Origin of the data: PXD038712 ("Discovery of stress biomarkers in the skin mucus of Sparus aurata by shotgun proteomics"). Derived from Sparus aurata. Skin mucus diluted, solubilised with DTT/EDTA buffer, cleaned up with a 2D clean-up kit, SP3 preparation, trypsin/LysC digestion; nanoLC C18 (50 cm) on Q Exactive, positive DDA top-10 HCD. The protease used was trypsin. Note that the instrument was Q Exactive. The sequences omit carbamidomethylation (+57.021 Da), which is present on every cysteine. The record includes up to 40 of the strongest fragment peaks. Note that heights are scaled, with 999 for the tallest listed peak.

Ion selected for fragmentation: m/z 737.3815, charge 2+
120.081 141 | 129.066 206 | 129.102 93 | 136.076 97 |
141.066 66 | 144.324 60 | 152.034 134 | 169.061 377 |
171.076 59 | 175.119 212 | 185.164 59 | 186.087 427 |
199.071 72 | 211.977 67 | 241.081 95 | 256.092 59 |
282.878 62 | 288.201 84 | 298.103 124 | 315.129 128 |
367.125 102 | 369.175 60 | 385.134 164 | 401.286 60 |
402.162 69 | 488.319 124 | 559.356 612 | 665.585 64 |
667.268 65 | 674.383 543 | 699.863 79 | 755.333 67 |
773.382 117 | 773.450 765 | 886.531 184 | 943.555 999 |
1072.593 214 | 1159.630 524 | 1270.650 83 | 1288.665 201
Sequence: GQESEGLVDASIIR, 0.99
PTMs: none; Monoisotopic mass: 1472.7471 Da; Backbone bonds with an ion: 12 of 13; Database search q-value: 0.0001; Observed mass: 1472.748 Da; Order not shown by the fragments: G1-Q2
Peak annotations:
120.081 141 ? | 129.066 206 ? | 129.102 93 ? | 136.076 97 ? |
141.066 66 ? | 144.324 60 ? | 152.034 134 ? | 169.061 377 b2-NH3+ |
171.076 59 ? | 175.119 212 y1+ | 185.164 59 ? | 186.087 427 b2+ |
199.071 72 ? | 211.977 67 ? | 241.081 95 ? | 256.092 59 ? |
282.878 62 ? | 288.201 84 y2+ | 298.103 124 b3-NH3+ | 315.129 128 b3+ |
367.125 102 ? | 369.175 60 ? | 385.134 164 b4-NH3+ | 401.286 60 y3+ |
402.162 69 b4+ | 488.319 124 y4+ | 559.356 612 y5+ | 665.585 64 ? |
667.268 65 ? | 674.383 543 y6+ | 699.863 79 y13-H2O++ | 755.333 67 ? |
773.382 117 ? | 773.450 765 y7+ | 886.531 184 y8+ | 943.555 999 y9+ |
1072.593 214 y10+ | 1159.630 524 y11+ | 1270.650 83 y12-H2O+ | 1288.665 201 y12+